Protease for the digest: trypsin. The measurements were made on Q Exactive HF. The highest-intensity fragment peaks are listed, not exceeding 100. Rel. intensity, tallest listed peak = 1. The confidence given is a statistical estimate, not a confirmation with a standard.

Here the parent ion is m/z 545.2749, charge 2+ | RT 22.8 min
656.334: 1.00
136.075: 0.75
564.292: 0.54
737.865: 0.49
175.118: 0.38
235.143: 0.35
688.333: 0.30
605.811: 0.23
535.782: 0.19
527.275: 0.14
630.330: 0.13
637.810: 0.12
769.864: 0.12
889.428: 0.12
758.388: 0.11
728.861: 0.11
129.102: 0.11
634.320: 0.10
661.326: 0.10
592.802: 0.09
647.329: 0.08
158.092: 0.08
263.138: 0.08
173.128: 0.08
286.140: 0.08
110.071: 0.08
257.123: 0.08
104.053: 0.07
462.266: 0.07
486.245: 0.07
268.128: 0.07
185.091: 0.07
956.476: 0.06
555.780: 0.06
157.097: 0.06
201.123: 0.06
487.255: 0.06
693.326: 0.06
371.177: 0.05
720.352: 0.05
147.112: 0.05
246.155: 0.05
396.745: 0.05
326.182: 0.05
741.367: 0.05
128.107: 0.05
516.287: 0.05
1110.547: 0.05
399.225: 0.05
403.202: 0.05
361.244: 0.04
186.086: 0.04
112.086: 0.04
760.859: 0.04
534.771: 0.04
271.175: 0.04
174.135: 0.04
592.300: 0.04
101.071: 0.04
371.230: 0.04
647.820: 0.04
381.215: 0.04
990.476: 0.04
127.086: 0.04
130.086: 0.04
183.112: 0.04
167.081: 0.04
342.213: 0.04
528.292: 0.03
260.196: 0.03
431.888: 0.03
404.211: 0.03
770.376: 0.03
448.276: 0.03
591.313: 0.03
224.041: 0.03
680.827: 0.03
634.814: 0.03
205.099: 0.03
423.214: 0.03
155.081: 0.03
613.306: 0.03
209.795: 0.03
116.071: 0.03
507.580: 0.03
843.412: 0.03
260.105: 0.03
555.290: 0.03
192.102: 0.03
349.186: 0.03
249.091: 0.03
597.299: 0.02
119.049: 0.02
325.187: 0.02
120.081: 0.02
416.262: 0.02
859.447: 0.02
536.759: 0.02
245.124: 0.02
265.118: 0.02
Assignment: VTMQNLNNR 0.90
PTMs: none
Calculated mass: 1088.5397 Da
Mass error: -4.1 ppm
Bond coverage: 7 of 8
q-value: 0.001
Protein: Keratin, type I cytoskeletal 28 (LOC101829810, A0A1U7QW99)
Residues the ladder does not order: none
Identified fragments:
| m/z | ion |
|---|---|
| 175.118 | y1+ |
| 630.330 | y5+ |
| 889.428 | y7+ |
| 758.388 | y6+ |
| 158.092 | y1-NH3+ |
| 173.128 | a2+ |
| 104.053 | M immonium |
| 201.123 | b2+ |
| 741.367 | y6-NH3+ |
| 516.287 | y4+ |
| 403.202 | y3+ |
| 112.086 | R-NH3 immonium |
| 101.071 | Q immonium |
| 990.476 | y8+ |
| 183.112 | b2-H2O+ |
| 613.306 | y5-NH3+ |
| 536.759 | precursor-NH3++ |